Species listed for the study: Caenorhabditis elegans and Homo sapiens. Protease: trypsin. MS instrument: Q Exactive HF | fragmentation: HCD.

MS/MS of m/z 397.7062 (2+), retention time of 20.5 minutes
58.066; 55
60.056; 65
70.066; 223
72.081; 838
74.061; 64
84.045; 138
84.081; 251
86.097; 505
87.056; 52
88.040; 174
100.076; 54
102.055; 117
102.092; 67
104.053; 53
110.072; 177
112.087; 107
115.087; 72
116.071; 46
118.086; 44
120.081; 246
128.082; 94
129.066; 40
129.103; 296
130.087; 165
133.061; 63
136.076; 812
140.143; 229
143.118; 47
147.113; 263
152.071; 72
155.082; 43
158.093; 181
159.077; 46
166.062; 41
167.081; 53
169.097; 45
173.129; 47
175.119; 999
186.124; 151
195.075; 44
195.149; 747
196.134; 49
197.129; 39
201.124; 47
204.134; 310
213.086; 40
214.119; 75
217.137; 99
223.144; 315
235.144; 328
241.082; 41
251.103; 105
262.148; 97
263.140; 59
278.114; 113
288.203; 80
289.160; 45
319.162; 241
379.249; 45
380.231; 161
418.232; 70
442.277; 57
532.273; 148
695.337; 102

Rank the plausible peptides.
- VYNVDGK (confidence 0.99)

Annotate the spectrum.
y1 at 147.113, y2 at 204.134, y3 at 319.162, y4 at 418.232, y5 at 532.273, y6 at 695.337, b2 at 263.140, y1-H2O at 129.103, y1-NH3 at 130.087, y2-H2O at 186.124, a2 at 235.144, imm V at 72.081, imm K-NH3 at 84.081, imm N at 87.056, imm D at 88.040, imm Y at 136.076

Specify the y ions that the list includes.
y1, y2, y3, y4, y5 and y6.

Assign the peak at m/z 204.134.
m/z: 204.134 | Ion: y2 | Description: the last 2 residues (GK), charge 1+

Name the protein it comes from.
Neuferricin homolog (tag-131, Q9XXA7, Caenorhabditis elegans), residues 126 to 132.